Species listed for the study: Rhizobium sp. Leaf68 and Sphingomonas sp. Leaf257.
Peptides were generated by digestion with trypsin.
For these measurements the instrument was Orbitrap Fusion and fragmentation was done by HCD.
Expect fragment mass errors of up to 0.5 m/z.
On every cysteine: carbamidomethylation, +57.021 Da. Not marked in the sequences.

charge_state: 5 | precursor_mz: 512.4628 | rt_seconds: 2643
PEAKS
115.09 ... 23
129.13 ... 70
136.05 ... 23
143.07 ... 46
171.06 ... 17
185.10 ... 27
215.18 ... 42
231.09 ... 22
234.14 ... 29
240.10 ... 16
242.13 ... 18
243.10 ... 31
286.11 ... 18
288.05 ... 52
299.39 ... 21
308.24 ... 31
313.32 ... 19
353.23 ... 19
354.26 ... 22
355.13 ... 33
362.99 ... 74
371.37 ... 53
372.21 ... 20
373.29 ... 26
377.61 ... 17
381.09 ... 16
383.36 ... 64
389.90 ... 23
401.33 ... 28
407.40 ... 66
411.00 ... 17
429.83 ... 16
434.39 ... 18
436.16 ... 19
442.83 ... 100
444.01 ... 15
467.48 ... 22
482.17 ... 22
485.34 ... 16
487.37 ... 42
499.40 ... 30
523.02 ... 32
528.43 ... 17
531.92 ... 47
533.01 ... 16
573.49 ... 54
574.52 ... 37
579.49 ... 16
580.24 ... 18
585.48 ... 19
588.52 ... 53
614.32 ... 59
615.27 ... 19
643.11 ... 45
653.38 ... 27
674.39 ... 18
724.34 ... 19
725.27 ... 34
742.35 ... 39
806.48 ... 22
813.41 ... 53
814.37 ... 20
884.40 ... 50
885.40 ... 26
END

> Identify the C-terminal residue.
Residue: lysine (K).

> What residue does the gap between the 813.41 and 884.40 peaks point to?
Taking the difference yields 70.99, in agreement with alanine (A), residue mass 71.04.

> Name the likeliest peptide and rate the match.
LEKNSAYKQIVDDGLAAQDQHSK
Confidence: 99%

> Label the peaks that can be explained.
m/z 234.14: y2+
m/z 614.32: y5+
m/z 742.35: y6+
m/z 813.41: y7+
m/z 407.40: y7++
m/z 884.40: y8+
m/z 442.83: y8++
m/z 585.48: y11++
m/z 643.11: y12++
m/z 243.10: b2+
m/z 485.34: b4+
m/z 806.48: b7+
m/z 531.92: b9++
m/z 588.52: b10++
m/z 129.13: y1-H2O+
m/z 215.18: a2+
m/z 353.23: b3-H2O+ or y3-H2O+
m/z 354.26: b3-NH3+ or y3-NH3+
m/z 371.37: y3+ or b3+
m/z 499.40: y4+ or y9++
m/z 136.05: immonium Y
m/z 615.27: y5+ M+1
m/z 814.37: y7+ M+1
m/z 885.40: y8+ M+1